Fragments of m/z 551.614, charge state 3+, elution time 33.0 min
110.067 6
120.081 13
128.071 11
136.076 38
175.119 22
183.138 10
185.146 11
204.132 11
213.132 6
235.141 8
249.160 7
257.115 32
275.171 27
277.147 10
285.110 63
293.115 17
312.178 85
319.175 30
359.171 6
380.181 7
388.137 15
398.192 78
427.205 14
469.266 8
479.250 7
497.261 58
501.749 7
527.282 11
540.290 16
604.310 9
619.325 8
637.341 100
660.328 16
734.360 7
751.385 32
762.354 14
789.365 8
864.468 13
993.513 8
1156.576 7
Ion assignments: y1 at 175.119; y2 at 312.178; y3 at 427.205; y4 at 540.290; y5 at 637.341; y5^2 at 319.175; y6 at 751.385; y7 at 864.468; y8 at 993.513; y9 at 1156.576; b2 at 285.110; b3 at 398.192; b4 at 497.261; b5 at 660.328; b6 at 789.365; y5-H2O at 619.325; y6-NH3 at 734.360; b3-H2O at 380.181; b4-H2O at 479.250; a1 at 128.071; a2 at 257.115; a4 at 469.266; internal-YE at 293.115; Imm-Y at 136.076
Leading candidate: [+26.0157]-EELVYELNPLDHR
Estimated probability: 90%
PTMs: an acetaldehyde adduct on the N-terminus | Intensity explained: 80% | Bonds covered: 11 of 12 | Observed mass: 1651.820 Da | Order taken from the database: E1-E2

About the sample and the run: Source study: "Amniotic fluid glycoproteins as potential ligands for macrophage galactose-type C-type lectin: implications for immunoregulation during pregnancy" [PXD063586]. The sample was prepared from Homo sapiens. Conditions of this sample: material: amniotic fluid. Digestion was done with trypsin. The mass spectrometer used for acquisition was Orbitrap Exploris 480.